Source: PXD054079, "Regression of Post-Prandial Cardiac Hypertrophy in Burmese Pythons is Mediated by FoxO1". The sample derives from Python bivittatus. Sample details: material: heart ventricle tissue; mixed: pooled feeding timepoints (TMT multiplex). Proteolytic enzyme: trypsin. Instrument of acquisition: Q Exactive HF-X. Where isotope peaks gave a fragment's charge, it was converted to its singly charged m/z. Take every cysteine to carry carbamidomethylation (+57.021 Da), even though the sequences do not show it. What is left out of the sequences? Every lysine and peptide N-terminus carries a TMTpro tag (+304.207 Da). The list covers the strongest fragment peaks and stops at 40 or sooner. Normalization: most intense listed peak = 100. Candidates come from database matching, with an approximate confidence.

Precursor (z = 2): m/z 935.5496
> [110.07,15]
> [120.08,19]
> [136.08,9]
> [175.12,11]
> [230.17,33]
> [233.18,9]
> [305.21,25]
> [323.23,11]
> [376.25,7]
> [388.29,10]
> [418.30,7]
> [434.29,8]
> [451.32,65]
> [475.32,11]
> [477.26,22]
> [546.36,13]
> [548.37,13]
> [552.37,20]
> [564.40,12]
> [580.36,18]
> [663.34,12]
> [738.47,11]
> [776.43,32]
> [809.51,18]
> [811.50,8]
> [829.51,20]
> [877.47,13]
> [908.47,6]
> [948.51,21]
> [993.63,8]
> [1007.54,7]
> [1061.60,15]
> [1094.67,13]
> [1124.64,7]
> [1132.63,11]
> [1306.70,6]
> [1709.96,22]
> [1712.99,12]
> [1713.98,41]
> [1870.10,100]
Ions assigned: 451.32 (y1 +K); 552.37 (y2 +T); 738.47 (y4 +SV); 809.51 (y5 +A); 993.63 (y7 +AI); 1094.67 (y8 +T); 477.26 (b2 +GD); 663.34 (b3 +W); 776.43 (b4 +I); 877.47 (b5 +T); 948.51 (b6 +A); 1061.60 (b7 +I); 1132.63 (b8 +A); 434.29 (y1-NH3); 1870.10 (parent); 305.21 (tag ion)
Best match: GDWITAIASVTK (confident, 99%)
Modifications: only the fixed ones
Intensity explained: 55%
Cleavages seen: 9 of 11
Protein match: Titin (TTN, A0A9F5I8Y1)
Stretches of unproven order: G1-D2, S9-V10